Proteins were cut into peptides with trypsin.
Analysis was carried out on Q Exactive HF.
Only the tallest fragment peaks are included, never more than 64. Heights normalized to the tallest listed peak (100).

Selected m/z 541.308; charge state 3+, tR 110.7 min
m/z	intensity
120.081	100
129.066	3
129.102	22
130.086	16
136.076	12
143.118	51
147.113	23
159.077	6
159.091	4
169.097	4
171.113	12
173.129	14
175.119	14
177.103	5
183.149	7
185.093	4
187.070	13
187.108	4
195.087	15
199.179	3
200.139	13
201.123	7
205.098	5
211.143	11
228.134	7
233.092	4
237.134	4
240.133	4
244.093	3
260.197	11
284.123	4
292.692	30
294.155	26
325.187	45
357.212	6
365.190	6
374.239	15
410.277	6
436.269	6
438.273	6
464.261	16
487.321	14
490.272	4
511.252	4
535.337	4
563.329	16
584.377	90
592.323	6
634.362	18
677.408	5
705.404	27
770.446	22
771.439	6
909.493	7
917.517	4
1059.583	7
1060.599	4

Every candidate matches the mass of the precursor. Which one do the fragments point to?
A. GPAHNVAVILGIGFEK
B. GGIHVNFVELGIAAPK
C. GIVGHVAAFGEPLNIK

C
The counts of b and y ions that match are 1 for A, 4 for B and 16 for C.

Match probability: 99%
Fragment annotation: [(120.081, "Imm-F"), (129.102, "y1-H2O"), (130.086, "y1-NH3"), (143.118, "a2"), (147.113, "y1"), (159.077, "internal-GE-CO"), (171.113, "b2"), (177.103, "internal-FG-CO"), (183.149, "internal-PL-CO"), (187.070, "internal-GE"), (195.087, "internal-GH"), (200.139, "internal-LN-CO"), (205.098, "internal-FG"), (211.143, "internal-PL"), (228.134, "internal-LN"), (237.134, "internal-HV"), (260.197, "y2"), (284.123, "internal-GEP"), (292.692, "y5++"), (294.155, "internal-VGH"), (325.187, "internal-PLN"), (357.212, "y6++"), (365.190, "internal-GHVA"), (374.239, "y3"), (436.269, "a5"), (438.273, "internal-PLNI"), (464.261, "b5"), (487.321, "y4"), (535.337, "a6"), (563.329, "b6"), (584.377, "y5"), (634.362, "b7"), (677.408, "a8"), (705.404, "b8"), (770.446, "y7"), (909.493, "b10"), (917.517, "y8"), (1059.583, "y10")]